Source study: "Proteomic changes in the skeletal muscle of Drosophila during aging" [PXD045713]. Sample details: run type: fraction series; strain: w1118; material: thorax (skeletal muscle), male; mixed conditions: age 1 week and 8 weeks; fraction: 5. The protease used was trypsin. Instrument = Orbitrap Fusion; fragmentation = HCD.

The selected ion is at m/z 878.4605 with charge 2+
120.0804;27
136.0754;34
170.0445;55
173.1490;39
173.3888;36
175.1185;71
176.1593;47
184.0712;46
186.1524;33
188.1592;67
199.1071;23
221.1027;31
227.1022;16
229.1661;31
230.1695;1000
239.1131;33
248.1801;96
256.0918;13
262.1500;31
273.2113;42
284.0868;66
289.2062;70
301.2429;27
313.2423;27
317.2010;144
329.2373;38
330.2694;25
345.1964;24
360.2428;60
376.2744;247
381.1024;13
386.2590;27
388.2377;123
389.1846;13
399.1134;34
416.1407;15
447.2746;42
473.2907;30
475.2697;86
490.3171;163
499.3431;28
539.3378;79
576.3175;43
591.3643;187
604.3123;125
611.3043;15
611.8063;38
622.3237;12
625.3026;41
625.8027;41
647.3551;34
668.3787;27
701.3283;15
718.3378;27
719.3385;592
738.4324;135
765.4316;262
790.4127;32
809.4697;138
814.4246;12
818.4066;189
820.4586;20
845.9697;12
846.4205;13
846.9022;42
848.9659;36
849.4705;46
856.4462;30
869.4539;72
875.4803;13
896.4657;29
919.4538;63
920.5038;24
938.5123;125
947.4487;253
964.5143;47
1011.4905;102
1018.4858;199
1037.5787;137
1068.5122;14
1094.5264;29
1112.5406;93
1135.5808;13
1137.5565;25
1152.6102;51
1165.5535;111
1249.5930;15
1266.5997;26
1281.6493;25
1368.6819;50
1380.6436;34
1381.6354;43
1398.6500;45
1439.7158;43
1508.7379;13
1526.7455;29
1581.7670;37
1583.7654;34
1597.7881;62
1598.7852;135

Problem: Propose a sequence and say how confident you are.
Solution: (tmt)-SASEDVEAFTNK(tmt) - high

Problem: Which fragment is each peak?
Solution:
ion	m/z
immonium F	120.0804
intact tag	230.1695
a1	289.2062
b1	317.2010
a2	360.2428
y1	376.2744
b2	388.2377
a3	447.2746
y2-NH3	473.2907
b3	475.2697
y2	490.3171
a4	576.3175
y3	591.3643
b4	604.3123
b5-H2O	701.3283
b5	719.3385
y4	738.4324
a6	790.4127
y5	809.4697
b6	818.4066
prec-H2O^2	869.4539
a7	919.4538
y6-H2O	920.5038
y6	938.5123
b7	947.4487
b8	1018.4858
y7	1037.5787
y8-NH3	1135.5808
a9	1137.5565
y8	1152.6102
b9	1165.5535
b10	1266.5997
y9	1281.6493
y10	1368.6819
b11	1380.6436
b11 13C	1381.6354
y11	1439.7158

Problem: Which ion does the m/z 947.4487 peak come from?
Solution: The ion b7 accounts for m/z 947.4487: the first 7 residues (SASEDVE), charge 1+.

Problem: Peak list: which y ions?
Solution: y1, y2, y3, y4, y5, y6, y7, y8, y9, y10 and y11.

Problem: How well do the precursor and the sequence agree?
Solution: Theoretical m/z 878.4619; mass error -1.6 ppm.